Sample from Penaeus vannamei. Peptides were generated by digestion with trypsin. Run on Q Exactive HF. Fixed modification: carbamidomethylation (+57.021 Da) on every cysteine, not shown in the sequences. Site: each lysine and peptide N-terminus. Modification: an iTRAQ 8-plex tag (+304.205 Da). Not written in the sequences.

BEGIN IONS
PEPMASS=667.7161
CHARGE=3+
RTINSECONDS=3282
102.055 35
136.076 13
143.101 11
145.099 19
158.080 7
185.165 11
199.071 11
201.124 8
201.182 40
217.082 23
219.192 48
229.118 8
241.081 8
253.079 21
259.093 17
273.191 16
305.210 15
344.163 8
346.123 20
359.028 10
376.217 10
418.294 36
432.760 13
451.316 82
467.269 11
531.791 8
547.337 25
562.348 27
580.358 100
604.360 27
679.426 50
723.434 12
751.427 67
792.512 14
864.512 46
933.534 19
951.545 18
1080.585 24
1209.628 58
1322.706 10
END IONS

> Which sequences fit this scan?
IEGFLSEELVEK
Certainty: 0.99

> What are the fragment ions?
451.32	y1
580.36	y2
679.43	y3
792.51	y4
418.29	b1
547.34	b2
604.36	b3
751.43	b4
864.51	b5
951.55	b6
1080.59	b7
1209.63	b8
1322.71	b9
562.35	y2-18
933.53	b6-18
723.43	a4
199.07	internal SE-18
201.12	internal LS
217.08	internal SE
229.12	internal VE
241.08	internal EE-18
259.09	internal EE
346.12	internal SEE
102.06	imm E
305.21	whole tag

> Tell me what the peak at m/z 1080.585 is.
The peak at m/z 1080.585 belongs to b7, i.e. the first 7 residues (IEGFLSE), charge 1+.